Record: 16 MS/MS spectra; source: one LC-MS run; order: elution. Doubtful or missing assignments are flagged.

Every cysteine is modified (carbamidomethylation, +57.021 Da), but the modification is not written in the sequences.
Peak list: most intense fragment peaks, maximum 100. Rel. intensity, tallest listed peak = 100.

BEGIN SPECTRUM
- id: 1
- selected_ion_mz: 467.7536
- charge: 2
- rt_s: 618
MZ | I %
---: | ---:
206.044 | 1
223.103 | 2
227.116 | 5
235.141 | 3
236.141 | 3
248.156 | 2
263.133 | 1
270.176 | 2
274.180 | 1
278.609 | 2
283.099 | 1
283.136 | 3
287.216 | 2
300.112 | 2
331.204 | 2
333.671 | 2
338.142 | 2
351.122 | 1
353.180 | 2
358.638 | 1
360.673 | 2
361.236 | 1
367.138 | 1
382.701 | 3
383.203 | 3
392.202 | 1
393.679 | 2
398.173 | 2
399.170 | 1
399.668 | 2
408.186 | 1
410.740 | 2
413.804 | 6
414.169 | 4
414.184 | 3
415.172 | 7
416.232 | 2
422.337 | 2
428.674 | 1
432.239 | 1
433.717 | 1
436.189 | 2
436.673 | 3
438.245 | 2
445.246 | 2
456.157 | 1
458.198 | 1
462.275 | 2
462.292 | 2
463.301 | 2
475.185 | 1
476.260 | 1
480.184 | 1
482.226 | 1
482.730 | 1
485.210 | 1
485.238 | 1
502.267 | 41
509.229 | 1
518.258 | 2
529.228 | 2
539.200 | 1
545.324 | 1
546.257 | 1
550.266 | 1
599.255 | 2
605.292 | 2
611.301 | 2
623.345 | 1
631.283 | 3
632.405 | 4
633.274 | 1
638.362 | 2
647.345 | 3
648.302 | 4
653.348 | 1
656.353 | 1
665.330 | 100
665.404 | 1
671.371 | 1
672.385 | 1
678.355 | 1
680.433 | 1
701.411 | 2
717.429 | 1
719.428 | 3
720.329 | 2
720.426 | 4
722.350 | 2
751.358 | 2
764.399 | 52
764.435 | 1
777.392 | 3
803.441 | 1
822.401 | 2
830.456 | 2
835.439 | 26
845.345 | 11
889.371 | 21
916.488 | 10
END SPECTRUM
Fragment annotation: none
Putative peptide: unidentified

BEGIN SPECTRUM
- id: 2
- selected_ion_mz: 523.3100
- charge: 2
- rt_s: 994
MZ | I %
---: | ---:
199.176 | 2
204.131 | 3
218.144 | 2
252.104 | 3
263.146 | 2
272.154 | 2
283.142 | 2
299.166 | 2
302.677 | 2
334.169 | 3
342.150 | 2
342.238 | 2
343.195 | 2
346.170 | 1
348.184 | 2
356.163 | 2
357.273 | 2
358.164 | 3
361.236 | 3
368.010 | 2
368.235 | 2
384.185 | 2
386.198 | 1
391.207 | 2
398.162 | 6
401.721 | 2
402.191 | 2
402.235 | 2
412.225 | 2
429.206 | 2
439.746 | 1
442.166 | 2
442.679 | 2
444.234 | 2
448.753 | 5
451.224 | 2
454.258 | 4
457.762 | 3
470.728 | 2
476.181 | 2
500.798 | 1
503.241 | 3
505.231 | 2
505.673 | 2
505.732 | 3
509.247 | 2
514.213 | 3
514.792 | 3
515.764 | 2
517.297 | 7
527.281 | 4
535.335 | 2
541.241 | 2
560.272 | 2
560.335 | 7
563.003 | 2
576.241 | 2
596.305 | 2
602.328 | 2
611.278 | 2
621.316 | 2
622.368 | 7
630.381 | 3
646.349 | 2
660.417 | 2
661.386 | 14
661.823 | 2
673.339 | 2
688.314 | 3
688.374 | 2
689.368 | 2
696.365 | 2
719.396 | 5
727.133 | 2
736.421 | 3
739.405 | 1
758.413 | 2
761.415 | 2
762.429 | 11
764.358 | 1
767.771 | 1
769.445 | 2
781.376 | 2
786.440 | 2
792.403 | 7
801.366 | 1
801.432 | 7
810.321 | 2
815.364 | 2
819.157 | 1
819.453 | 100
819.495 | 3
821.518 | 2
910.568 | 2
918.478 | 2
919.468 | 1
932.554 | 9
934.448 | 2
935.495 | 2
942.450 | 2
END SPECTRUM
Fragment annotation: {"int(QTI)": 343.20, "y8-17(2+)": 401.72, "y9-18(2+)": 457.76, "y5": 560.34, "y6": 661.39, "y7": 762.43, "b8": 786.44, "y8-18": 801.43, "y8": 819.45, "y9": 932.55}
Putative peptide: LIGTTAQTIK
Estimated confidence: fairly high

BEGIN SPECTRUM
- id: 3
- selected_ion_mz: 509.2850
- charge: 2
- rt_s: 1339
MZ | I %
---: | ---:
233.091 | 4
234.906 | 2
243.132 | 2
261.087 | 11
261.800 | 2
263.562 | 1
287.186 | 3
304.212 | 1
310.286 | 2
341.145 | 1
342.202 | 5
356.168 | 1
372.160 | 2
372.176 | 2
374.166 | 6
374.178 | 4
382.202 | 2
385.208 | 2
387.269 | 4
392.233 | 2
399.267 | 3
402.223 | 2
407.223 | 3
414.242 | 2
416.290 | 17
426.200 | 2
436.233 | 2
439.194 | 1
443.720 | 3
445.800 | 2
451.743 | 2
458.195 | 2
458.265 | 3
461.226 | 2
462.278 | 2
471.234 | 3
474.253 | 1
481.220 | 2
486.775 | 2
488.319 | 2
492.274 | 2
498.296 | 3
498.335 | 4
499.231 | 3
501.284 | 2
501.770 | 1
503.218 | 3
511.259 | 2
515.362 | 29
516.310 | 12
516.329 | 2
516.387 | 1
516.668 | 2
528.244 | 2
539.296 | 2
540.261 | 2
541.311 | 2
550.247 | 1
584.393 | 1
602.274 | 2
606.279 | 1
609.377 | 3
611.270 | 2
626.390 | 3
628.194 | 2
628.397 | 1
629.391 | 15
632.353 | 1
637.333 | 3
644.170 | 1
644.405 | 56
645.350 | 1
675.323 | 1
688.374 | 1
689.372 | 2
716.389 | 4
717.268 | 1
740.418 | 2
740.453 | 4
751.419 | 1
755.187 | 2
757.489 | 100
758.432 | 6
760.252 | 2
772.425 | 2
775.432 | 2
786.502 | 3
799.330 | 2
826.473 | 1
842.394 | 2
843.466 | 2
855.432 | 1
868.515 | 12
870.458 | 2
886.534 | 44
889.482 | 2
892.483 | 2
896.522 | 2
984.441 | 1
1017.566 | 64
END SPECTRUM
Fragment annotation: {"a2": 233.09, "int(EL)": 243.13, "b2": 261.09, "int(LEV)": 342.20, "b3-18": 356.17, "int(ELE)": 372.18, "b3": 374.18, "y3-17": 399.27, "y3": 416.29, "b7(2+)": 436.23, "int(EVLR)": 498.30, "y4-17": 498.34, "b4": 503.22, "y4": 515.36, "b5": 602.27, "y5-18": 626.39, "y5": 644.41, "y6-17": 740.45, "y6": 757.49, "y7-18": 868.52, "y7": 886.53, "p": 1017.57}
Putative peptide: MELEVLRK
Estimated confidence: fairly high

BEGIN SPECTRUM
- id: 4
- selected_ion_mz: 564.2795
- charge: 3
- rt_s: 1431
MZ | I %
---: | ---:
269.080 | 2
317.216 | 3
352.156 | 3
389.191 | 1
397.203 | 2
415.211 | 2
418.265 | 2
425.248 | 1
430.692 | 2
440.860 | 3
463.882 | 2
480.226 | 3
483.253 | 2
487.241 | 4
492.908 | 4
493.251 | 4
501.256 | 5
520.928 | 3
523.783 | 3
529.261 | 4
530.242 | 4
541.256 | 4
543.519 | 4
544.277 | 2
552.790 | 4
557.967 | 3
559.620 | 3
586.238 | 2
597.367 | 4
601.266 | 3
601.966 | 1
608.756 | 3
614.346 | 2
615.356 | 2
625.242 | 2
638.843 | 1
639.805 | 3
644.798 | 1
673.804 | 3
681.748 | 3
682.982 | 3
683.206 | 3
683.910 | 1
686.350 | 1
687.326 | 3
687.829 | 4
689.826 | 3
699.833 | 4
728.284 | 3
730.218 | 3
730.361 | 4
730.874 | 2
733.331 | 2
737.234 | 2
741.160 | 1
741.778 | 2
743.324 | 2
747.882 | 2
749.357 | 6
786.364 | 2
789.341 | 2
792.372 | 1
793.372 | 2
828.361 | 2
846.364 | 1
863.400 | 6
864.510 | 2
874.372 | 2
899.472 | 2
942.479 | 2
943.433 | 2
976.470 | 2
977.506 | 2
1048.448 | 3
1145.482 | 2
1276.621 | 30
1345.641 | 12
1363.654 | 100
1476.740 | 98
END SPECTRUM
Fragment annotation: none
Putative peptide: unknown

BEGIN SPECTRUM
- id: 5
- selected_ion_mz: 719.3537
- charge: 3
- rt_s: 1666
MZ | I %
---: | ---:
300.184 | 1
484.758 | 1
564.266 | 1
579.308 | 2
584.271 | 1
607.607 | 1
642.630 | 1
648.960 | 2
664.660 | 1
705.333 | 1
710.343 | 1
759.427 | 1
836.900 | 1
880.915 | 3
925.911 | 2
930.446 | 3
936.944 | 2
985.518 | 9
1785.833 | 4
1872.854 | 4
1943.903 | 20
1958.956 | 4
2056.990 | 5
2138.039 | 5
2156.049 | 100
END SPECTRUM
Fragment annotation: {"y8-17(2+)": 484.76, "y10(2+)": 579.31, "y12(2+)": 710.34, "y6": 759.43, "y16(2+)": 936.94, "y8": 985.52, "y15": 1785.83, "y16": 1872.85, "y17": 1943.90, "y18": 2056.99, "p": 2156.05}
Putative peptide: VIASNHDFDATPEKDEIVR
Estimated confidence: fairly high

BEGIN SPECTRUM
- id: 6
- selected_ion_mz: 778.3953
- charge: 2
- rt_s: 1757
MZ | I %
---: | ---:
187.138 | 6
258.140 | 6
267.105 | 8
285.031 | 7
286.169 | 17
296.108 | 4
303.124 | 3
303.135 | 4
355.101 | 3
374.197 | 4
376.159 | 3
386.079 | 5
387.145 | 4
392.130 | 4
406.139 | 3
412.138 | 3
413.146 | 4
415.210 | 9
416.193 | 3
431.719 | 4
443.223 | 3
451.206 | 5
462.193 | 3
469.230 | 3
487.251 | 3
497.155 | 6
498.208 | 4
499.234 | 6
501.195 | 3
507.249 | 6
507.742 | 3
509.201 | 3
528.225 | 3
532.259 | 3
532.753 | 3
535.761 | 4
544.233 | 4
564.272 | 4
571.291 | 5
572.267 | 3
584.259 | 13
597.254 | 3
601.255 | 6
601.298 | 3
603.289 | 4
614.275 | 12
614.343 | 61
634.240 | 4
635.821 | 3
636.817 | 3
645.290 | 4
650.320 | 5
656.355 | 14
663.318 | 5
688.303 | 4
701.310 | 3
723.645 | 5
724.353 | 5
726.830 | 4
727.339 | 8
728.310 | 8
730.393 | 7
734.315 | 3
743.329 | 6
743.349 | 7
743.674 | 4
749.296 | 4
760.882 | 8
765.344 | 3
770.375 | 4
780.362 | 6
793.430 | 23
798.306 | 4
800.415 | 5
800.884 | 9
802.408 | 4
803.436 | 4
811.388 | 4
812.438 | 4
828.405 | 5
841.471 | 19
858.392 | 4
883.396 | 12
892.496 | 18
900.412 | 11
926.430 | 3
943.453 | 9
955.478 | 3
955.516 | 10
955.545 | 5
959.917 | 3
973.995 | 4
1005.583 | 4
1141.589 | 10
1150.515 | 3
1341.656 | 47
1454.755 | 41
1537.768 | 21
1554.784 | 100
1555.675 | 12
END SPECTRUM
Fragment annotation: {"y2-17": 258.14, "b3": 286.17, "b4": 415.21, "y10(2+)": 571.29, "y5": 614.34, "y11(2+)": 635.82, "a8": 800.42, "b8-17": 811.39, "b8": 828.41, "y7": 841.47, "y8": 955.52, "y10": 1141.59, "b11-18": 1150.52, "y12": 1341.66, "y13": 1454.76}
Putative peptide: TIAEGENLNPELQK
Estimated confidence: fairly high

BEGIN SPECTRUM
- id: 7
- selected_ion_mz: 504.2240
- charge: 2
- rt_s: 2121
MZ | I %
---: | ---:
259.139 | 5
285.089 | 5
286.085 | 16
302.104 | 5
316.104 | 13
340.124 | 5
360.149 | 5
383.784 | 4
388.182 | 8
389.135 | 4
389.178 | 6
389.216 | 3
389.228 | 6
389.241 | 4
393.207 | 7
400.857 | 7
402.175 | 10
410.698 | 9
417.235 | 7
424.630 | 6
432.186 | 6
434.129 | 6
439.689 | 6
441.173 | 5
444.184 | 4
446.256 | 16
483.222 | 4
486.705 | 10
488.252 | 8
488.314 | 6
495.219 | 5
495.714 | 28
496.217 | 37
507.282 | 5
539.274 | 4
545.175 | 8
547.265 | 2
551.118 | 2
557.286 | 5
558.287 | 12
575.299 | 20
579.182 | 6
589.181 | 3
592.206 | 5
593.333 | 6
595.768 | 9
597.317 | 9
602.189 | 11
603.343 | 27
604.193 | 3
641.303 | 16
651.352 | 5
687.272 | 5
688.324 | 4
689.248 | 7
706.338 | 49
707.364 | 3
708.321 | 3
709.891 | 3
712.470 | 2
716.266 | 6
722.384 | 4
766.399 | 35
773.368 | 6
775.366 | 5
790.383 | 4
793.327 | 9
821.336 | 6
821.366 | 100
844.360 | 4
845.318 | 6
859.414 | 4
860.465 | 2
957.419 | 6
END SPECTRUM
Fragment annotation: none
Putative peptide: not identified

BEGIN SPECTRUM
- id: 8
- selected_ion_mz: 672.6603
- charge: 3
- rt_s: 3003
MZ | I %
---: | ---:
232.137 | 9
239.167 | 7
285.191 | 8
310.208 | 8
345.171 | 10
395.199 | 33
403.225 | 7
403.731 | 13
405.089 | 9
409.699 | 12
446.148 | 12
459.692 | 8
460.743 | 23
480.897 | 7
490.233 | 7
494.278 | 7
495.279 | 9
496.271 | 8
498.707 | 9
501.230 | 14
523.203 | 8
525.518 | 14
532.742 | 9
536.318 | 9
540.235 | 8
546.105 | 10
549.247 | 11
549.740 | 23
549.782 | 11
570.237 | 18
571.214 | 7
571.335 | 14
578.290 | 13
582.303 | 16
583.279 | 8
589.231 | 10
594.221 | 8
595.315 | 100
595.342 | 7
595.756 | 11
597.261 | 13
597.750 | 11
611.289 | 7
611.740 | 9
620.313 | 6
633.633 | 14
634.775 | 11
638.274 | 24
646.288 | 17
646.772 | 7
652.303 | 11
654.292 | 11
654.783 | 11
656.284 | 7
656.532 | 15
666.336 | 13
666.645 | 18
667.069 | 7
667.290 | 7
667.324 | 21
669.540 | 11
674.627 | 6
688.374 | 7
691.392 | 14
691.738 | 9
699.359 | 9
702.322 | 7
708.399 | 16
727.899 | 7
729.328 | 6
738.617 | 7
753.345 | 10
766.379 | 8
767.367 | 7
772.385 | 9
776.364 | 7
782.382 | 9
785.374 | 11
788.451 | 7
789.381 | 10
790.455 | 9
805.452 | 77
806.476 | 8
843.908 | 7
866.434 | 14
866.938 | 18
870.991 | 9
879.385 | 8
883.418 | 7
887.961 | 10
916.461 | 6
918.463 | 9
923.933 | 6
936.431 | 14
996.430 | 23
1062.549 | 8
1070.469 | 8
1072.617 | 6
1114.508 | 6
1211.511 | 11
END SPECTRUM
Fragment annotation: {"y2": 232.14, "y3": 395.20, "y7(2+)": 403.23, "int(DDTN)": 446.15, "y4": 494.28, "b8(2+)": 498.71, "b9-18(2+)": 540.24, "b9(2+)": 549.25, "y5-17": 578.29, "y5": 595.32, "b10-18(2+)": 597.26, "b10-17(2+)": 597.75, "int(PYTEF)": 638.27, "b11-17(2+)": 646.29, "b11(2+)": 654.78, "p-18(3+)": 666.65, "b12-18(2+)": 702.32, "y6": 708.40, "b13-17(2+)": 753.35, "b6": 766.38, "y7": 805.45, "b8": 996.43, "b10": 1211.51}
Putative peptide: KPYTEFDDTNPLTVYGR
Estimated confidence: high

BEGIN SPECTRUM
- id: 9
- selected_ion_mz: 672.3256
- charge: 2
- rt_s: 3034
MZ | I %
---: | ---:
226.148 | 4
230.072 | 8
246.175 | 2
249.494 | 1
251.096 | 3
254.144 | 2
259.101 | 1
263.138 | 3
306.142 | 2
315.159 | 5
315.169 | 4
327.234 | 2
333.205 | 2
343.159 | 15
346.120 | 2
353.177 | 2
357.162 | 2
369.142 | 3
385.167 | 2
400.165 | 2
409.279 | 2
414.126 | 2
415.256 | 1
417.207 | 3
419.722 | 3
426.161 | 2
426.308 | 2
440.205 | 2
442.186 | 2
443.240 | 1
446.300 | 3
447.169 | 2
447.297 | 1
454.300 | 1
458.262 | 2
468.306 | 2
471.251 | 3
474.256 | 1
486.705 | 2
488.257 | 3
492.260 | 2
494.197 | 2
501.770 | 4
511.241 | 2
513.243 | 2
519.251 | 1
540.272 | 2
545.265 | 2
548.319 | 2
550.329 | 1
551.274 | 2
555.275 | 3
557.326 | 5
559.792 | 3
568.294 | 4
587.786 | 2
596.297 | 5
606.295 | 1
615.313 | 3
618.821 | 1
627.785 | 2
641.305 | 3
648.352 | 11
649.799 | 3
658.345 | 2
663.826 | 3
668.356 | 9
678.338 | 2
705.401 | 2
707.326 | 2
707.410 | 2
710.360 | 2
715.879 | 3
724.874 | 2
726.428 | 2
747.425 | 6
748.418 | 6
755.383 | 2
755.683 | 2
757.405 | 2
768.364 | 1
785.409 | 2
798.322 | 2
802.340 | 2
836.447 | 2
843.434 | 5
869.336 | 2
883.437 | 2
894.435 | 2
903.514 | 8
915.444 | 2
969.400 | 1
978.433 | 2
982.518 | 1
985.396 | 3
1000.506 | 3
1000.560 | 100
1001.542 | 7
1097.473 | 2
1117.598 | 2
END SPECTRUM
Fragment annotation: none
Putative peptide: none found

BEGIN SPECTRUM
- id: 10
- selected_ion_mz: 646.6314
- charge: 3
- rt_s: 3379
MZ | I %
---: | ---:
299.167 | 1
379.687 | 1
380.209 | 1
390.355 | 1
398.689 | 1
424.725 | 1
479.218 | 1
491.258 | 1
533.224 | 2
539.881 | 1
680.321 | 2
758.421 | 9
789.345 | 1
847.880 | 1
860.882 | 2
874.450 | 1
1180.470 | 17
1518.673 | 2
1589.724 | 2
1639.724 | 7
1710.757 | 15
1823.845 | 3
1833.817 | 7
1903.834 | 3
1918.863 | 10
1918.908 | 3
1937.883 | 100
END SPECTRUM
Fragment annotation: none
Putative peptide: none found

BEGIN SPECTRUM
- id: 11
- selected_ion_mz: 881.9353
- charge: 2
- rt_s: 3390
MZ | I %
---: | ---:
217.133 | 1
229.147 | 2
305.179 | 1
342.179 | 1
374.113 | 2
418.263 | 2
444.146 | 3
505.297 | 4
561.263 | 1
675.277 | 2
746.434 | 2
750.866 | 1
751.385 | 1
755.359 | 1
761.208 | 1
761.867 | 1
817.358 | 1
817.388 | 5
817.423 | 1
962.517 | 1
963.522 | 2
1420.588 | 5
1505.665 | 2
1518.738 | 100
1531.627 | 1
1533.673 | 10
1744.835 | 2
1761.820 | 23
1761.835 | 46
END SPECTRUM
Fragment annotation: {"a2": 217.13, "y3": 305.18, "b3": 342.18, "y4": 418.26, "y5": 505.30, "y7": 746.43, "y14-18(2+)": 750.87, "y9": 962.52, "y14": 1518.74}
Putative peptide: MIPACDLSEQISLASK
Estimated confidence: fairly high

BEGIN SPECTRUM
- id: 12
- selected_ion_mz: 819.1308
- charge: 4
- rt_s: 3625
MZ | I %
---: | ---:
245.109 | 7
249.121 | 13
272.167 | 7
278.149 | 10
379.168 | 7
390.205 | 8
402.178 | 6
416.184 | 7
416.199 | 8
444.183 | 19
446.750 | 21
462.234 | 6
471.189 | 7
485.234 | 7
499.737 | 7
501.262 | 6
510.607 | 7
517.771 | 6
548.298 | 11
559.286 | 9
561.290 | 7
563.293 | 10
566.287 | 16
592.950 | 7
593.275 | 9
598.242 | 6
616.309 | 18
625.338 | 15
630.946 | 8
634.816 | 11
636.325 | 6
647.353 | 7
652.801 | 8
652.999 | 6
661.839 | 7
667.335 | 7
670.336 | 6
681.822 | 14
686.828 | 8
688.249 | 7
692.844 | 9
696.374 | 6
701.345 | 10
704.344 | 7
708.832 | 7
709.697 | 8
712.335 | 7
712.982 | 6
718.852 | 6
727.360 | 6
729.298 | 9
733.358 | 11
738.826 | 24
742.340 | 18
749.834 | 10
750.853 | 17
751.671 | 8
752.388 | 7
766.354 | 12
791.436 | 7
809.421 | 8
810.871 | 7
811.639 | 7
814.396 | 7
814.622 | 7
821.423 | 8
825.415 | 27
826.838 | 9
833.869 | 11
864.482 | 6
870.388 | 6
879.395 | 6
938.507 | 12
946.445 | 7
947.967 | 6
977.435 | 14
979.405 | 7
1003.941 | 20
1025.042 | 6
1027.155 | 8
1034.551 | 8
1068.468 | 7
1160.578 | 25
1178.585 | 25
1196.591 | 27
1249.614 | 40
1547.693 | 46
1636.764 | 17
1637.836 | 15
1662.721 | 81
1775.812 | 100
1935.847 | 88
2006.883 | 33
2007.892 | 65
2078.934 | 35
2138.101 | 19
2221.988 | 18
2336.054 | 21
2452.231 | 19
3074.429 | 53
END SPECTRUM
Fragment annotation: {"y2": 278.15, "b5-18": 444.18, "b10-18(2+)": 517.77, "b11-18(2+)": 561.29, "y13(2+)": 681.82, "b7": 712.34, "y7": 733.36, "y14(2+)": 738.83, "b23(3+)": 766.35, "p-18(4+)": 814.62, "b8": 825.42, "y17-18(2+)": 879.40, "b9": 938.51, "y9": 977.44, "y19(2+)": 1003.94, "b10-18": 1034.55, "b12-18": 1178.59, "b12": 1196.59, "b13-18": 1249.61, "y15": 1547.69, "y16": 1662.72, "y17": 1775.81, "y18": 1935.85, "y19": 2006.88, "y19 isotope": 2007.89, "y22": 2221.99, "y23": 2336.05}
Putative peptide: EAGGFLHLINSGAACLDANGEAKDENGNAVMK
Estimated confidence: fairly high

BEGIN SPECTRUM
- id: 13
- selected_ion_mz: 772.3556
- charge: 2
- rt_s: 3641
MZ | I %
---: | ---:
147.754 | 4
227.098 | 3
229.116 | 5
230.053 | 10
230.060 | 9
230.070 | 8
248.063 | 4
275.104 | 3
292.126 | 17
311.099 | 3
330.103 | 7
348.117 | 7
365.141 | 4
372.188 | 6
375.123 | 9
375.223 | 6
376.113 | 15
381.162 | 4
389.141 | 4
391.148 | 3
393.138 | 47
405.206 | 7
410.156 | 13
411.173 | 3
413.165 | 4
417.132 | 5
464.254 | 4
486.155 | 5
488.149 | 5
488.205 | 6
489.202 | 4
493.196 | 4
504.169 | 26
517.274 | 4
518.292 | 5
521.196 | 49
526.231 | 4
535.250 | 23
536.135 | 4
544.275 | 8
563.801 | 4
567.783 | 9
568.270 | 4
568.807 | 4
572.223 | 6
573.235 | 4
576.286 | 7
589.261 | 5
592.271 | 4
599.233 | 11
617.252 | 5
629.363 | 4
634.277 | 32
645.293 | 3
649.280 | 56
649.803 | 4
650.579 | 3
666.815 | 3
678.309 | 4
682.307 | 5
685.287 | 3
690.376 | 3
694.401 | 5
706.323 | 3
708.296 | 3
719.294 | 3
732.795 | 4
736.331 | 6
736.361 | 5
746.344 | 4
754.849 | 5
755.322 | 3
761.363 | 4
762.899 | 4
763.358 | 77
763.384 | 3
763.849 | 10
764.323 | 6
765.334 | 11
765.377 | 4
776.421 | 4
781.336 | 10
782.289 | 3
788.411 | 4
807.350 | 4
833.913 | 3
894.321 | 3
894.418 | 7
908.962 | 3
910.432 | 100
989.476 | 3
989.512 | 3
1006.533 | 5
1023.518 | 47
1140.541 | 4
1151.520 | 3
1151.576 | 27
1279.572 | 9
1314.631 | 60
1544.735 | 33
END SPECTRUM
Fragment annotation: {"int(LD)": 229.12, "int(YQ)": 292.13, "a3": 365.14, "b3-18": 375.12, "y3": 375.22, "b3-17": 376.11, "b3": 393.14, "b4-17": 504.17, "b4": 521.20, "y4": 535.25, "y9-17(2+)": 567.78, "y9(2+)": 576.29, "b5-17": 617.25, "b5": 634.28, "y11-17(2+)": 706.32, "y6-17": 746.34, "y6": 763.36, "p-17(2+)": 763.85, "b6-17": 764.32, "b6": 781.34, "b7": 894.42, "y7": 910.43, "y8": 1023.52, "y9": 1151.58, "y10": 1314.63}
Putative peptide: DNYQLFLDCVEK
Estimated confidence: high

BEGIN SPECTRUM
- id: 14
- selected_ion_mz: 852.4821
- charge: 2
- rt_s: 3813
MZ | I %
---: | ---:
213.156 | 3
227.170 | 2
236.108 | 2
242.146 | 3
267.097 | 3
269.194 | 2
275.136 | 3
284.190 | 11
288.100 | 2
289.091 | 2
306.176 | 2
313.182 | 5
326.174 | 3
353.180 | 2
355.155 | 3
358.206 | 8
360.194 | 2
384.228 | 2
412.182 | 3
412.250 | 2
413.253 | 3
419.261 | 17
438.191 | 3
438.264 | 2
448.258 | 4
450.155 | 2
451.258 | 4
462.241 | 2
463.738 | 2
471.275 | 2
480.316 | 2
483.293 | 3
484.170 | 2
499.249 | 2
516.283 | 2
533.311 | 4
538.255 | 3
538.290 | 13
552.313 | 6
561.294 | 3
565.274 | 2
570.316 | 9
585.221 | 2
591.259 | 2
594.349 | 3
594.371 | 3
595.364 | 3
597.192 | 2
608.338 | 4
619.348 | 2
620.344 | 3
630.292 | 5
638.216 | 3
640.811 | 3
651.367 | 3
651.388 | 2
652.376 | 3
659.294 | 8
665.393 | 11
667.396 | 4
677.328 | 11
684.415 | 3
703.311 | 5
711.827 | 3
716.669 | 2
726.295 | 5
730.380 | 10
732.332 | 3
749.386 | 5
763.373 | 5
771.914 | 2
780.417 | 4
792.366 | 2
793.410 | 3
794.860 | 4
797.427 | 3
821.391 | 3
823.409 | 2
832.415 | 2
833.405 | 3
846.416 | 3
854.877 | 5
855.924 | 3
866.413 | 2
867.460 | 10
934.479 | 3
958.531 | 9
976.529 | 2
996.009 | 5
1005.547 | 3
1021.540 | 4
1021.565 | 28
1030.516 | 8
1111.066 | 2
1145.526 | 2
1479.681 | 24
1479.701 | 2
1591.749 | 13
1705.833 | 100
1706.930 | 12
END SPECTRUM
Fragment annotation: none
Putative peptide: unassigned

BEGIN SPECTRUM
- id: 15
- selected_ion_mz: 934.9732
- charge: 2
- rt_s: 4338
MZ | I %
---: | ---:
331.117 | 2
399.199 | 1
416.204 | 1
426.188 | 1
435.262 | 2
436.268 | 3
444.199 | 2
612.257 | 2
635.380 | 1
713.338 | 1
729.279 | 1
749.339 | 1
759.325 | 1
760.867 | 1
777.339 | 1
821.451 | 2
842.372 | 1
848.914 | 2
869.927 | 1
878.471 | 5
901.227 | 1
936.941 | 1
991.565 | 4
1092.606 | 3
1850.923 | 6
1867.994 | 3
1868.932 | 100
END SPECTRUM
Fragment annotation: {"b7-18": 612.26, "y5": 635.38, "b8-18": 759.33, "b8": 777.34, "y7": 821.45, "y17-17(2+)": 869.93, "y8": 878.47, "y9": 991.57, "y10": 1092.61, "p": 1868.93}
Putative peptide: IGTGDGEFTLGGETVLFR
Estimated confidence: fairly high

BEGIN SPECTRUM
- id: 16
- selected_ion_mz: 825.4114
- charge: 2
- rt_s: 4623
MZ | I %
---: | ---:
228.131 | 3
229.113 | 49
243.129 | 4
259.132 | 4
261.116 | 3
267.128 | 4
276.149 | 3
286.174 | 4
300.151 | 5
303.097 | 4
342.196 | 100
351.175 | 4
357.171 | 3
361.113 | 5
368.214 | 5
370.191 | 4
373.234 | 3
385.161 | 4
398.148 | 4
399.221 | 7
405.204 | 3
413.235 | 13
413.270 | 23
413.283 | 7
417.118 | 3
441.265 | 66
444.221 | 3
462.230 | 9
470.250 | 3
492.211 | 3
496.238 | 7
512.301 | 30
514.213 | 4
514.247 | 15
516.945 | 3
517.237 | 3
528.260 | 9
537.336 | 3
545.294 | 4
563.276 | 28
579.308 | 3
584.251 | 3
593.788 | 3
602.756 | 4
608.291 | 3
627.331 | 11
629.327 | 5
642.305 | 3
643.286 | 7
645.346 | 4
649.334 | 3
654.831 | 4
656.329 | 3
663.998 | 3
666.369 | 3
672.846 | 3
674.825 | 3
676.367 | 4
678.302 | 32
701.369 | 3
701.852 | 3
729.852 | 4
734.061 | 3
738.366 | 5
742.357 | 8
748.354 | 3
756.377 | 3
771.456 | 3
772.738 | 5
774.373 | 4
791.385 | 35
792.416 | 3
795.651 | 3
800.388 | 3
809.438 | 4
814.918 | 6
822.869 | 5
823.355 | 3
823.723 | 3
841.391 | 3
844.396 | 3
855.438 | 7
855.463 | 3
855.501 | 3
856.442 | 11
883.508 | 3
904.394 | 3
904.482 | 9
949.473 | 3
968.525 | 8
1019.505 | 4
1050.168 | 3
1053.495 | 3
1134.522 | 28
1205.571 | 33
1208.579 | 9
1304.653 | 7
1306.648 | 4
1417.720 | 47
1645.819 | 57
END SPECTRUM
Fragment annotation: none
Putative peptide: not identified

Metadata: enzyme=trypsin.